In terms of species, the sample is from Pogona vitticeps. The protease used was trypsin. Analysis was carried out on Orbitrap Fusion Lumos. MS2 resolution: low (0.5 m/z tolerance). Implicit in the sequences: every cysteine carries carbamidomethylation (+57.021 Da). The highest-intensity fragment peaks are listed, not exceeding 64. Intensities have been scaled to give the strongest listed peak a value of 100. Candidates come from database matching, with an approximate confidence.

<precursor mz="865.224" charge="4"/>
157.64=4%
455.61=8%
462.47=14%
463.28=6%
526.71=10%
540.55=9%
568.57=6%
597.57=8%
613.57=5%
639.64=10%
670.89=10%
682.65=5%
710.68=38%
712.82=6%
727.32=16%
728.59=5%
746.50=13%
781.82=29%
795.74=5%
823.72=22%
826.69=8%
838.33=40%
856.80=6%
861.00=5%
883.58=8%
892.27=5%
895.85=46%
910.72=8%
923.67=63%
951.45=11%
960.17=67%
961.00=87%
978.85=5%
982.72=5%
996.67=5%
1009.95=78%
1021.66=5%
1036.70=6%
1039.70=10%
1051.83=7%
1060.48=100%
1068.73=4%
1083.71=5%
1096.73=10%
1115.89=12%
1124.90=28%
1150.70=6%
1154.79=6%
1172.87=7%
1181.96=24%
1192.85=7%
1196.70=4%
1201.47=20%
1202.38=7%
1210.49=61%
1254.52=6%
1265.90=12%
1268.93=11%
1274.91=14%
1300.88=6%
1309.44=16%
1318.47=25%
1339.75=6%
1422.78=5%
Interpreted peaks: 1060.48 is y19^2 | 1009.95 is y18^2 | 960.17 is y17^2 | 923.67 is y8 | 1210.49 is y22^2 | 895.85 is y16^2 | 838.33 is y15^2 | 710.68 is b8 | 781.82 is y14^2 | 1124.90 is y20^2 | 1318.47 is y24^2 | 1181.96 is y21^2 | 823.72 is b9 | 1201.47 is y22-H2O^2 | 1309.44 is y24-H2O^2 | 727.32 is y6 | 1274.91 is y23^2 | 462.47 is y8^2 | 1115.89 is y20-H2O^2 | 1265.90 is y23-H2O^2 | 951.45 is y17-H2O^2 | 1039.70 is b11 | 1096.73 is b12 | 540.55 is b6 | 826.69 is y7 | 883.58 is b18-H2O^2 | 597.57 is b7 | 910.72 is b10 | 1172.87 is y21-H2O^2 | 1192.85 is b13-H2O | 1036.70 is y9 | 1150.70 is y10 | 1154.79 is b23^2 | 1339.75 is b14 | 861.00 is p-H2O^4 | 613.57 is y5 | 795.74 is a9 | 1021.66 is b11-H2O | 682.65 is a8
Call: AIAKGVGIISEGNETVEDIAARLNIPVNQVNPR, 0.99
Modified residues: none
Theoretical neutral mass: 3456.8689 Da
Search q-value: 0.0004
Protein: Sodium/potassium-transporting ATPase subunit alpha (LOC110081459, A0ABM5F4D5)
Protein's organism: Pogona vitticeps
Order not shown by the fragments: A1-V6, A20-L23, Q29-R33